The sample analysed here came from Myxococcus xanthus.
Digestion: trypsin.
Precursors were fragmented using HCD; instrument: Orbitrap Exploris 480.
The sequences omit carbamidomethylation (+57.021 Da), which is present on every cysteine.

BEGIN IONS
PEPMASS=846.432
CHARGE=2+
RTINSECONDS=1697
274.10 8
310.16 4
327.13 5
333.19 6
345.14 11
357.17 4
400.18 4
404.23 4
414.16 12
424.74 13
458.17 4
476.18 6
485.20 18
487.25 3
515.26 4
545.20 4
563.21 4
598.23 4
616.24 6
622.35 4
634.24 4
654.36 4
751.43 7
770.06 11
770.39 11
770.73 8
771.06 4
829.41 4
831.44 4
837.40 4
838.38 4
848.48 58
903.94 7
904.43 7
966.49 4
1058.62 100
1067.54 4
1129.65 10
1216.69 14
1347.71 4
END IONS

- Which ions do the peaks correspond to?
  {"y6": 751.43, "y7": 848.48, "y9": 1058.62, "y10": 1129.65, "y11": 1216.69, "y12": 1347.71, "b3": 274.10, "b4": 345.14, "b5": 476.18, "b6": 563.21, "y7-NH3": 831.44, "b4-H2O": 327.13, "b5-H2O": 458.17, "b6-H2O": 545.20, "b7-H2O": 616.24}

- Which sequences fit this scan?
  SADAMSAPLPPPPVWR 0.99

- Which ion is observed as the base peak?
  m/z 1058.62 is identified as y9, representing the last 9 residues (PLPPPPVWR), charge 1+.

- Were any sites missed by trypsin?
  No missed sites.

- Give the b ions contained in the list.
  b3, b4, b5 and b6.